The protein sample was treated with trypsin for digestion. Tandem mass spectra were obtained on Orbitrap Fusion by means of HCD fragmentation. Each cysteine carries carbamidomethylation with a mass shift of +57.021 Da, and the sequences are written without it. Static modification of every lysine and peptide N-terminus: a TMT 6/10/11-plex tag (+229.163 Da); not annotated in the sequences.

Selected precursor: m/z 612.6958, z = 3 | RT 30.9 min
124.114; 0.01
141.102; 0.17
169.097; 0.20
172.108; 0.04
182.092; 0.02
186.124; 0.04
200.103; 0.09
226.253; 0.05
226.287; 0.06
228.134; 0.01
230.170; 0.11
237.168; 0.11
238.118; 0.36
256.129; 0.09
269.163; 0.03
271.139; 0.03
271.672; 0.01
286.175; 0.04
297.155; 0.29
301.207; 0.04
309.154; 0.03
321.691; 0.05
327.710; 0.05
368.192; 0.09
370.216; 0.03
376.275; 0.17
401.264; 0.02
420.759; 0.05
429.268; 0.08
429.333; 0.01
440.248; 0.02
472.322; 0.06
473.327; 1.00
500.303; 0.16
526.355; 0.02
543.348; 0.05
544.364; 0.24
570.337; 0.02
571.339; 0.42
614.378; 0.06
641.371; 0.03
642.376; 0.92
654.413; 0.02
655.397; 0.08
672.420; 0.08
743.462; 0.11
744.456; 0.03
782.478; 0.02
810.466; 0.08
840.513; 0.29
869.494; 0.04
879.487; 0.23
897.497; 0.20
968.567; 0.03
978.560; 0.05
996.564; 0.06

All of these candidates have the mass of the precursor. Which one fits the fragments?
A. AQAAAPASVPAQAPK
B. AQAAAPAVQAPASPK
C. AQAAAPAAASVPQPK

Answer A: AQAAAPASVPAQAPK.

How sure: 0.99
Explained peaks:
- internal AP-CO, 141.102
- internal AP, 169.097
- internal QA-CO, 172.108
- internal QA, 200.103
- cleaved tag, 230.170
- y(2) 2+, 237.168
- internal PAS-H2O, 238.118
- internal PAS, 256.129
- internal QAA, 271.139
- internal PAQ, 297.155
- b(1), 301.207
- internal PAQA, 368.192
- y(1), 376.275
- y(6) 2+, 420.759
- b(2), 429.268
- y(2), 473.327
- b(3), 500.303
- y(3)-H2O, 526.355
- a(4), 543.348
- y(3), 544.364
- b(4), 571.339
- a(5), 614.378
- b(5), 642.376
- y(4)-H2O, 654.413
- y(4)-NH3, 655.397
- y(4), 672.420
- y(5), 743.462
- b(7), 810.466
- y(6), 840.513
- b(8)-H2O, 879.487
- b(8), 897.497
- a(9), 968.567
- b(9)-H2O, 978.560
- b(9), 996.564